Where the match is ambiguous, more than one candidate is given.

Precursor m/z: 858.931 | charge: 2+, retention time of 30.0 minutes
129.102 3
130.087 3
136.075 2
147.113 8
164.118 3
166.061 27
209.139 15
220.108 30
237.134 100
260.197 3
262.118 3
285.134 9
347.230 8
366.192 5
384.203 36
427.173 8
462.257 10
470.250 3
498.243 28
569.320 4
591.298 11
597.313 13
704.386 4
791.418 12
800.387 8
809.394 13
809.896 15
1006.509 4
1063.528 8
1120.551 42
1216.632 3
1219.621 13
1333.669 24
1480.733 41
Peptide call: VHFNVGGSQSIEDSLK [0.99]
Modified residues: none; Calculated monoisotopic mass: 1715.8479 Da; Intensity explained: 86%; Bonds covered: 14 of 15; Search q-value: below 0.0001
Peak assignments:
- 129.102: y1-H2O
- 130.087: y1-NH3
- 147.113: y1
- 209.139: a2
- 237.134: b2
- 260.197: y2
- 262.118: int. FN
- 285.134: int. HF
- 347.230: y3
- 366.192: b3-H2O
- 384.203: b3
- 462.257: y4
- 470.250: a4
- 498.243: b4
- 569.320: a5
- 591.298: y5
- 597.313: b5
- 704.386: y6
- 791.418: y7
- 800.387: y15-H2O++
- 809.394: y15++
- 809.896: y15++ isotope
- 1006.509: y9
- 1063.528: y10
- 1120.551: y11
- 1219.621: y12
- 1333.669: y13
- 1480.733: y14

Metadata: The digest was prepared with trypsin. The mass spectrometer was Q Exactive.